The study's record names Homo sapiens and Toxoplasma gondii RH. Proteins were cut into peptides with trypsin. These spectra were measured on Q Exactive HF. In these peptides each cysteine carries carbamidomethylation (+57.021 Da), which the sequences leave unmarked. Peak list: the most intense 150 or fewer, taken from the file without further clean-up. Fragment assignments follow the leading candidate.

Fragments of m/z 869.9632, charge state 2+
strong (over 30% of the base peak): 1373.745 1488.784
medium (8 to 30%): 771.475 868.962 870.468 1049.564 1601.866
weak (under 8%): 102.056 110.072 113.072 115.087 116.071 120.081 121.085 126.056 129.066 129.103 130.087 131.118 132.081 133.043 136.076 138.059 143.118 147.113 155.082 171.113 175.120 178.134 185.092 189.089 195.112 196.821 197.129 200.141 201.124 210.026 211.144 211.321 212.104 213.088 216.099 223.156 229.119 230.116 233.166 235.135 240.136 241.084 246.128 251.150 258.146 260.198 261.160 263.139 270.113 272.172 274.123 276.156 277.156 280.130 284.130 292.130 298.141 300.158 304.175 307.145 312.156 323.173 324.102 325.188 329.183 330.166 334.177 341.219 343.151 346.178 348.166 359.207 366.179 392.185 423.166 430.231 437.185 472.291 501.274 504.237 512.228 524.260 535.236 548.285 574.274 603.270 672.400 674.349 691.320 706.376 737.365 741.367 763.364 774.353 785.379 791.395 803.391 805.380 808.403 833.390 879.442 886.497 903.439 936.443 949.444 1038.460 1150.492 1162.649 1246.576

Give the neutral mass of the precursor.
From (m/z − 1.00728) × 2 we get 1737.912 Da.

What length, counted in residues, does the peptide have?
Number of residues: 15.

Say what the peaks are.
175.120: y1 +R, 272.172: y2 +P, 359.207: y3 +S, 472.291: y4 +I, 672.400: y6 +TV, 771.475: y7 +V, 886.497: y8 +D, 1049.564: y9 +Y, 1162.649: y10 +I, 1373.745: y12 +PN, 1488.784: y13 +D, 1601.866: y14 +L, 251.150: b2 +HL, 366.179: b3 +D, 348.166: b3-18, 223.156: a2, 185.092: int. SP, 201.124: int. VT, 212.104: int. PN, 213.088: int. DP, 229.119: int. LD, 277.156: int. IY, 325.188: int. PNI, 392.185: int. IYD, 110.072: imm. H, 136.076: imm. Y

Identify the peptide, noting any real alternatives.
1. HLDPNIYDVTVISPR, 99%